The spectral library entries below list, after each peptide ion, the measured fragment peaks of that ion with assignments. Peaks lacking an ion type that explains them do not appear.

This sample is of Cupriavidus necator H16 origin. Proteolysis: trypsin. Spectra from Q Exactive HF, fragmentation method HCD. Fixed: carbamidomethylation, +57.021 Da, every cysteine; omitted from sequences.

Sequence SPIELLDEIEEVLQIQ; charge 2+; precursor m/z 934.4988
130.050:337 y1-17
147.076:873 y1
242.150:611 y2-18
243.134:99 y2-17
259.092:342 int. EE
260.161:999 y2
341.219:105 int. VLQ
358.163:79 int. LDE
370.207:280 y3-18
388.217:77 y3
427.220:100 b4
471.246:84 int. ELLD
484.275:76 y4-17
540.302:252 b5
635.377:76 b6-18
653.386:232 b6
768.415:263 b7
879.444:85 b8-18
897.458:488 b8
1010.543:594 b9
1139.581:583 b10
1268.628:904 b11
1367.696:386 b12
Conf.: 0.99

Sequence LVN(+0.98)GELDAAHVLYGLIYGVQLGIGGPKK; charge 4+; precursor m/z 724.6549
213.160:515 b2
221.092:107 int. YG
226.154:102 int. PK
302.098:252 int. N(+0.98)GE
328.186:156 b3
334.176:144 int. LYG
415.182:117 int. N(+0.98)GEL
429.282:53 y4
486.303:261 y5
498.812:90 y10(2+)
527.325:115 y11(2+)
527.826:134 y11(2+) M+1
599.387:84 y6
608.857:365 y12(2+)
656.408:579 y7
665.396:128 y13(2+)
750.450:54 y15(2+)
769.493:464 y8
880.524:155 y9-17
888.522:53 y17(2+)
895.153:182 y26(3+)
897.552:420 y9
996.617:139 y10
1006.588:94 y19(2+)
1007.093:188 y19(2+) M+1
1021.496:242 b10
1053.646:817 y11
1135.139:150 y22(2+)
1216.706:999 y12
1329.797:165 y13
1453.731:86 b14
1566.807:84 b15
1776.030:53 y17
Conf.: 0.98

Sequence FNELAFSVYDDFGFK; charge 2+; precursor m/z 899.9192
129.102:103 y1-18
136.076:195 imm Y
147.113:137 y1
157.134:374 int. LA-28
185.129:380 int. LA
215.139:121 int. EL-28
243.134:187 int. EL
244.093:302 int. NE
245.092:227 b2-17
262.119:898 b2
314.171:109 int. ELA
351.203:234 y3
357.176:268 int. NEL
374.135:201 b3-17
391.161:932 b3
428.214:146 int. NELA
487.219:168 b4-17
498.271:445 y4
504.246:164 b4
558.255:90 b5-17
575.283:125 b5
613.299:258 y5
728.326:220 y6
891.388:557 y7
990.456:320 y8
1077.489:906 y9
1224.558:999 y10
1295.586:791 y11
1408.680:257 y12
1537.722:122 y13
Conf.: 0.99

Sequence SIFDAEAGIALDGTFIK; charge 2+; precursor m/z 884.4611
147.113:222 y1
173.129:999 a2
185.129:210 int. IA
201.087:179 int. AE
201.124:673 b2
242.150:137 int. AGI
260.197:146 y2
263.103:310 int. FD
313.187:174 int. AGIA
316.113:114 int. DAE
334.140:256 int. FDA
407.265:174 y3
445.208:139 b4-18
463.182:159 int. FDAE
463.219:164 b4
516.246:180 b5-18
565.335:512 y5
680.362:279 y6
793.445:321 y7
864.483:851 y8
977.572:198 y9
1034.589:930 y10
1105.628:675 y11
1234.670:350 y12
1305.709:194 y13
1420.734:215 y14
1567.802:116 y15
Conf.: 0.99